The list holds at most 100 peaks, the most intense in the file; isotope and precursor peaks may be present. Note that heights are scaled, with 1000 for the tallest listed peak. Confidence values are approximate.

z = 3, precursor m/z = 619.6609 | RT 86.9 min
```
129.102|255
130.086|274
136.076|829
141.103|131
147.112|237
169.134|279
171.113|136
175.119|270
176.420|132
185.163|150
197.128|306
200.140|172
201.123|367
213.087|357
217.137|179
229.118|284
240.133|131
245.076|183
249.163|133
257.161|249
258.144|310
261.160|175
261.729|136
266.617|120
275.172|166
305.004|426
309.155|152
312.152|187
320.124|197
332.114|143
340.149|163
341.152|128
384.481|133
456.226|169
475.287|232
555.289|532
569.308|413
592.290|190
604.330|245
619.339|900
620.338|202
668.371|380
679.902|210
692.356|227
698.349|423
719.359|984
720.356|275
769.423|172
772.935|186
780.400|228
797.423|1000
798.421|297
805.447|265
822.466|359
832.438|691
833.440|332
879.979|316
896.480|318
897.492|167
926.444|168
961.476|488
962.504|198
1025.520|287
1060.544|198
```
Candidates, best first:
#1 VPPNFIEVEIDESLQK (prob. 0.99)
Formula: C84H133N19O28 | Calculated monoisotopic mass: 1855.9567 Da | Explained intensity: 59%
Identified fragments: 797.423 -> b7, 719.359 -> y6, 832.438 -> y7, 555.289 -> b5, 961.476 -> y8, 698.349 -> int PPNFIE, 569.308 -> int PPNFI, 668.371 -> b6, 201.123 -> int SL, 833.440 -> y7 13C, 896.480 -> b8, 258.144 -> y2-NH3, 197.128 -> b2, 798.421 -> b7 13C, 1025.520 -> b9, 229.118 -> int EV, 169.134 -> a2, 720.356 -> y6 13C, 130.086 -> y1-NH3, 129.102 -> y1-H2O, 257.161 -> y2-H2O, 604.330 -> y5, 147.112 -> y1, 475.287 -> y4, 780.400 -> b7-NH3, 1060.544 -> y9, 245.076 -> int DE, 261.160 -> int FI, 769.423 -> a7, 456.226 -> int PPNF, 275.172 -> y2, 309.155 -> int PPN

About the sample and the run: Enzyme: trypsin. Acquisition details: instrument Q Exactive HF-X, fragmentation HCD.